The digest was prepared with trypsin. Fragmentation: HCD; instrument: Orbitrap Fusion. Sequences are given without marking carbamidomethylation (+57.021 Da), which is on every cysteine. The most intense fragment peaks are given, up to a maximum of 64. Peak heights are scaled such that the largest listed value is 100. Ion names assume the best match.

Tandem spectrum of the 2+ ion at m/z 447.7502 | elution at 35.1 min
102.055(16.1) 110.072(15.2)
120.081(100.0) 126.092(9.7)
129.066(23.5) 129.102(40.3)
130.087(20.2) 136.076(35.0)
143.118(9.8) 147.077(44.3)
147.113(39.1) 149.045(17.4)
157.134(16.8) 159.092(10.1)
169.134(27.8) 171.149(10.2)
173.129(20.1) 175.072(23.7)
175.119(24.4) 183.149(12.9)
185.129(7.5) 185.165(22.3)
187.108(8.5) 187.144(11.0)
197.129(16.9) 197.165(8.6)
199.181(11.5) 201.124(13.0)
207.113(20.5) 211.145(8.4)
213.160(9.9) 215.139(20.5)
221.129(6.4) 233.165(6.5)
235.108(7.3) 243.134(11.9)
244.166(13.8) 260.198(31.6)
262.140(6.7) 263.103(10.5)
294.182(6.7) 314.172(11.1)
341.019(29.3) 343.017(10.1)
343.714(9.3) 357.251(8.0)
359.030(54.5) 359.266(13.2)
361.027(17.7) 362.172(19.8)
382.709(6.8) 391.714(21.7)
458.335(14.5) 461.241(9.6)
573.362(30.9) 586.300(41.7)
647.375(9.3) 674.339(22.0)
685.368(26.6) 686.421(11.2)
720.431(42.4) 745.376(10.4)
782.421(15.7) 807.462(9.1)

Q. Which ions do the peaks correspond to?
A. 147.11 y1 +K | 260.20 y2 +L | 359.27 y3 +V | 458.34 y4 +V | 573.36 y5 +D | 720.43 y6 +F | 807.46 y7 +S | 175.07 b2 +SS | 129.10 y1-18 | 130.09 y1-17 | 147.08 a2 | 314.17 int(DVV) | 362.17 int(FDV) | 461.24 int(FDVV) | 120.08 F immonium

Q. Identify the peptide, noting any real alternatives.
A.
- SSFDVVLK (99%)